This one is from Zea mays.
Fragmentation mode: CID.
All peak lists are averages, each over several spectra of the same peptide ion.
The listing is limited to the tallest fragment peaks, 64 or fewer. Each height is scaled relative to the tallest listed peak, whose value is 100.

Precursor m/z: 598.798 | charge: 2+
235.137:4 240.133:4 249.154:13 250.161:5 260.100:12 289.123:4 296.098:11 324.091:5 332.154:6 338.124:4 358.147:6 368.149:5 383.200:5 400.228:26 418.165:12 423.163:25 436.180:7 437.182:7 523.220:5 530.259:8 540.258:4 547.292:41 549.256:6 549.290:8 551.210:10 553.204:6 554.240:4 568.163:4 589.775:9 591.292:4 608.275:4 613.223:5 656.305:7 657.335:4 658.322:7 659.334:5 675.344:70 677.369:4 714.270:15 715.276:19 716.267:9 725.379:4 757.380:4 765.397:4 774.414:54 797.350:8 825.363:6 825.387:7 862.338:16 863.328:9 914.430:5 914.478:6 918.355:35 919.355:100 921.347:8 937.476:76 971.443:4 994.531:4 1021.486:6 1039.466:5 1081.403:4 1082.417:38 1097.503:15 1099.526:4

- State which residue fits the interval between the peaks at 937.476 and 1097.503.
  gap=160.027; residue=cysteine (C) with carbamidomethylation; residue mass=160.031

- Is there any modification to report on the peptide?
  Yes: carbamidomethylation on C2.

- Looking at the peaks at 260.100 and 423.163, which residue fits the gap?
  The match is tyrosine (Y): gap 163.063, residue mass 163.063.

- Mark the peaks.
  400.228 is y3; 547.292 is y4; 675.344 is y5; 774.414 is y6; 937.476 is y7; 1097.503 is y8; 549.256 is y8²⁺; 260.100 is b2; 423.163 is b3; 797.350 is b6; 383.200 is y3-NH3; 530.259 is y4-NH3; 658.322 is y5-NH3; 757.380 is y6-NH3; 589.775 is precursor-H2O²⁺; 296.098 is C[Carbamidomethyl]Y-CO internal; 324.091 is C[Carbamidomethyl]Y internal; 659.334 is y5-NH3 13C

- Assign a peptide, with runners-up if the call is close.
  VC[Carbamidomethyl]YVQFPQR
Probability: 99%

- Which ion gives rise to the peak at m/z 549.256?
  Ion y8²⁺ is the peak at m/z 549.256: the last 8 residues (CYVQFPQR), charge 2+.

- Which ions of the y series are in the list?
  y3, y4, y5, y6, y7 and y8.

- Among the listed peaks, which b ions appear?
  b2, b3 and b6.